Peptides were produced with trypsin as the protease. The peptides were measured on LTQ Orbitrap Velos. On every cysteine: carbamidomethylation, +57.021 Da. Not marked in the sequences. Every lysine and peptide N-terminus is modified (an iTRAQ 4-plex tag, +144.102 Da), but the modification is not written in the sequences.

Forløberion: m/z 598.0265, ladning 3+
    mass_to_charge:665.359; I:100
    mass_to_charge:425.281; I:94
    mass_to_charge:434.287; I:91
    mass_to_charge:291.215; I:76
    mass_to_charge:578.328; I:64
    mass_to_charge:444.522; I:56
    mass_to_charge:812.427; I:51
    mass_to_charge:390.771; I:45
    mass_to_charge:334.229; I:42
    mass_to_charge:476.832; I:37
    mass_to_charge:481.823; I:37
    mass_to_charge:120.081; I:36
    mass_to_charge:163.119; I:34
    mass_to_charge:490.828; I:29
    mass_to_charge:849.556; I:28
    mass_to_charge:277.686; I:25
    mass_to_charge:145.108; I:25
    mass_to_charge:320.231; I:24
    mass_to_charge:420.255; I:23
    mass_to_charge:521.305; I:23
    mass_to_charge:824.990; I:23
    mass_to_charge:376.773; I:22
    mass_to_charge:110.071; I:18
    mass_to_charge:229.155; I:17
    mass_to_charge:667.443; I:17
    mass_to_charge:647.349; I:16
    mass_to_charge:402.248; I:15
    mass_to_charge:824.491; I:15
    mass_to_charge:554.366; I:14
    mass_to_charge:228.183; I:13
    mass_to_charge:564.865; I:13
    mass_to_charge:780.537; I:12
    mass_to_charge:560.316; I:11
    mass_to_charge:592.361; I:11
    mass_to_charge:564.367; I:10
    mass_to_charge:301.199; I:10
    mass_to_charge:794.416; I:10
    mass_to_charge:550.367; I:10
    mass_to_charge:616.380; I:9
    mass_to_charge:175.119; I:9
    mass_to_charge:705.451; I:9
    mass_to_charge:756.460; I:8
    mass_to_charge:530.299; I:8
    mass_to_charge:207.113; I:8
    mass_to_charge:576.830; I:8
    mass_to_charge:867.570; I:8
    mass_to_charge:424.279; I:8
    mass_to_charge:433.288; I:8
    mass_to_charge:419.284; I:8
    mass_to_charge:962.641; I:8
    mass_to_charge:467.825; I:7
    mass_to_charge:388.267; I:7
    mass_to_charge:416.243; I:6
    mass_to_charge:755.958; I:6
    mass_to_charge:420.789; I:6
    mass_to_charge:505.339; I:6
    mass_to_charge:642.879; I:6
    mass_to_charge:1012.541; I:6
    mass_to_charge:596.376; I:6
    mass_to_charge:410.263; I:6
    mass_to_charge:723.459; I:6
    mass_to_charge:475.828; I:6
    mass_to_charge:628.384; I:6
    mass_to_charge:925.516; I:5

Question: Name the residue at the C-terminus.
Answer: Lysine, written K.

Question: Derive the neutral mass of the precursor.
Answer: With 1.00728 as the proton mass, (m/z − 1.00728) × 3 = 1791.058 Da.

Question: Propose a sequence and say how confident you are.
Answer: HKIISIFSGTEK, probability 99%

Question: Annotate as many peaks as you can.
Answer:
* 110.071 = immonium H
* 120.081 = immonium F
* 145.108 = cleaved tag
* 277.686 = b2++
* 291.215 = y1
* 334.229 = b3++
* 390.771 = b4++
* 402.248 = y2-H2O
* 420.255 = y2
* 425.281 = b5-H2O++
* 434.287 = b5++
* 481.823 = b6-H2O++
* 490.828 = b6++
* 521.305 = y3
* 554.366 = b2
* 560.316 = y4-H2O
* 564.367 = b7++
* 564.865 = b7++ 13C
* 578.328 = y4
* 647.349 = y5-H2O
* 665.359 = y5
* 755.958 = y11++
* 756.460 = y11++ 13C
* 780.537 = b4
* 794.416 = y6-H2O
* 812.427 = y6
* 849.556 = b5-H2O
* 867.570 = b5
* 925.516 = y7
* 962.641 = b6-H2O
* 1012.541 = y8

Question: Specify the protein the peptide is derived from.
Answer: Serine/threonine-protein kinase PAK 2 (PAK2, Q13177), residues 51 to 62.